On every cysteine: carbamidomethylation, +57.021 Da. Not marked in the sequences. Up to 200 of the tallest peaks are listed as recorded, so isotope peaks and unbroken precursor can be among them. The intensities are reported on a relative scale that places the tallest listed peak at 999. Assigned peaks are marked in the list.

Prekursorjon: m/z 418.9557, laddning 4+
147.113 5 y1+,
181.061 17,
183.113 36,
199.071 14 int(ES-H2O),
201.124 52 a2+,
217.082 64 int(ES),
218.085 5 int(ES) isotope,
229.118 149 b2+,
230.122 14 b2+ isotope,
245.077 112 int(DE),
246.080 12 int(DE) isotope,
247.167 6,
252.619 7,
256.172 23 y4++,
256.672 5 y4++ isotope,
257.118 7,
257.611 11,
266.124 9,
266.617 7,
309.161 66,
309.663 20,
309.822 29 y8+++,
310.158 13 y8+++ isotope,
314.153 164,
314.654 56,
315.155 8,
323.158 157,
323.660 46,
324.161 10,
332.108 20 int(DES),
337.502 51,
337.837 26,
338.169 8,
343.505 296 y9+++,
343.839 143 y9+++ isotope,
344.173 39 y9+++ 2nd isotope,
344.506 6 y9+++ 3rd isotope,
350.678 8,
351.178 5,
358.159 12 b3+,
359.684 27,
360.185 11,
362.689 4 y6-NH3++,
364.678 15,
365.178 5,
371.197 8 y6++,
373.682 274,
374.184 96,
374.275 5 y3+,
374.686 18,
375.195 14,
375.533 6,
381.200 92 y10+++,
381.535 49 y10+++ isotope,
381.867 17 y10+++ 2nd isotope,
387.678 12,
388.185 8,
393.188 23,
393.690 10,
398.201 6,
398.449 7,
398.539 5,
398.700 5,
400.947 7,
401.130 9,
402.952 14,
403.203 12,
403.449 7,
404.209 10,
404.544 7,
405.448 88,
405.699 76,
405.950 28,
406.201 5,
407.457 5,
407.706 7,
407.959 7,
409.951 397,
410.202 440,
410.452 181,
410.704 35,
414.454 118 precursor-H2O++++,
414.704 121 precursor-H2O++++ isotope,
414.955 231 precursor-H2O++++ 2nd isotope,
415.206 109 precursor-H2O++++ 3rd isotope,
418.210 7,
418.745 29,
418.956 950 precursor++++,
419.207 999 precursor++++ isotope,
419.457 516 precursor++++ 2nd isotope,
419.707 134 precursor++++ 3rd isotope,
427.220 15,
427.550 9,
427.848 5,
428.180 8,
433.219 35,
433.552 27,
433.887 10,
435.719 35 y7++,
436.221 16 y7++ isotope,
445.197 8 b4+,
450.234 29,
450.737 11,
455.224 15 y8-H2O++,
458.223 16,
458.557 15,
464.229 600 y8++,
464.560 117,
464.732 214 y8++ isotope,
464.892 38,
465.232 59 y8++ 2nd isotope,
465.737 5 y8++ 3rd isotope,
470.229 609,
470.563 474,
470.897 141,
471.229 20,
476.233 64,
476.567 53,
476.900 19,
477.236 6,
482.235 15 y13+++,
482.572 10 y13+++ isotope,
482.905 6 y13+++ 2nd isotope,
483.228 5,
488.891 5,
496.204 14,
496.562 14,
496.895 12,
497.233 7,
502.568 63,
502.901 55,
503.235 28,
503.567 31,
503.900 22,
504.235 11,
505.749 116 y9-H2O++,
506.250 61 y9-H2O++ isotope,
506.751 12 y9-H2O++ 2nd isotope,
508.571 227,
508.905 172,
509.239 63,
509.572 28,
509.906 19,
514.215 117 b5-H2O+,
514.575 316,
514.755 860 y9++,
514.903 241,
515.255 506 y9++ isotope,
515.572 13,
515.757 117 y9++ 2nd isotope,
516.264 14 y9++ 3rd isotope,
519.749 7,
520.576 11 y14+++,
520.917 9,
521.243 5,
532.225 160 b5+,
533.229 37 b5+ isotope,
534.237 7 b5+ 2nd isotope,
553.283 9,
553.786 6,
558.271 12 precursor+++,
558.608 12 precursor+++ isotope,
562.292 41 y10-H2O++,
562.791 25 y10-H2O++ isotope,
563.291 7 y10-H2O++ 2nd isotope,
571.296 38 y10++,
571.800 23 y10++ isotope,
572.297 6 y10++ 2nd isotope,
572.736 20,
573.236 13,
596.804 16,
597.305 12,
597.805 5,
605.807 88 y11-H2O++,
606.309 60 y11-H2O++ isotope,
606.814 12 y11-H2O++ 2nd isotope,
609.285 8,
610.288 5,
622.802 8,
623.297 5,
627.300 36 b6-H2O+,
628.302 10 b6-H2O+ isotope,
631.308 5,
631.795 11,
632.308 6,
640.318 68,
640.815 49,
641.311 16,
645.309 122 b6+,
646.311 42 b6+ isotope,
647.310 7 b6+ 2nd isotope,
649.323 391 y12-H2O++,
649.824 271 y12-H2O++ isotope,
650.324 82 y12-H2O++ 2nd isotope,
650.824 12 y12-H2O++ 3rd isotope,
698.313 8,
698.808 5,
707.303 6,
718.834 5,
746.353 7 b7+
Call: IDESSLTGES(fo)DHVKK (confidence 80%)

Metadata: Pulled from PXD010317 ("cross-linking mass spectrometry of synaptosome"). Species of origin: Mus musculus. Sample details: run type: fraction series; strain: C57BL/6; material: hippocampus; extract: synaptosome fraction; treatment: DSSO cross-linking; fraction: SCX fraction 17. Cleavage enzyme: trypsin. Fragment spectra were generated by CID and measured on LTQ Orbitrap Elite.